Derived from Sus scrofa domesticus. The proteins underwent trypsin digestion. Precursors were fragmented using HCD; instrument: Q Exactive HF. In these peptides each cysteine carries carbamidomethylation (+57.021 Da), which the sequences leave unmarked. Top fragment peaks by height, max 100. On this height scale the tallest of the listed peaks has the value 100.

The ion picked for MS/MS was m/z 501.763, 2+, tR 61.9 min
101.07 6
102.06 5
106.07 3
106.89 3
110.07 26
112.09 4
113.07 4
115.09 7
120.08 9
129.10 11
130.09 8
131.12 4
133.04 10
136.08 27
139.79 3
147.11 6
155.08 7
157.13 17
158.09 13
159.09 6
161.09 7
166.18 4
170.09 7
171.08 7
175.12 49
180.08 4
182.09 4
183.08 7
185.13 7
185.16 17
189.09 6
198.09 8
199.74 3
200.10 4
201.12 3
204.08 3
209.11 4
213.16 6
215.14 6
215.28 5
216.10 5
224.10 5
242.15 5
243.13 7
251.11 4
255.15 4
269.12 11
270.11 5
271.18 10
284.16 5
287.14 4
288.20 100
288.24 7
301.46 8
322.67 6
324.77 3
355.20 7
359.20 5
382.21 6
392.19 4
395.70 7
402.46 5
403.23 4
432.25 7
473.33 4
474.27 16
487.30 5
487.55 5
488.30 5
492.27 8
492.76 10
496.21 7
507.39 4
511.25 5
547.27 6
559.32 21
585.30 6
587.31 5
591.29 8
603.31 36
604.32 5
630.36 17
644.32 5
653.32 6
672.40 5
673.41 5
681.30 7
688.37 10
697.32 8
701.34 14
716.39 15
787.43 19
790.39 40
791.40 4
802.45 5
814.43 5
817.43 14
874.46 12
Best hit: QSALEADLR 0.99
Modifications: none | Calculated mass: 1001.5142 Da | Share of listed intensity explained: 39% | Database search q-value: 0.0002
Peaks accounted for:
288.20  y2
175.12  y1
603.31  y5
787.43  y7
474.27  y4
716.39  y6
158.09  y1-NH3
874.46  y8
269.12  b3-H2O
492.76  prec-H2O^2+
271.18  y2-NH3
198.09  b2-H2O
697.32  b7-H2O
585.30  y5-H2O
382.21  b4-H2O
101.07  a1
102.06  immonium E
216.10  b2
511.25  b5-H2O
270.11  b3-NH3
287.14  b3
403.23  y3
112.09  immonium R-NH3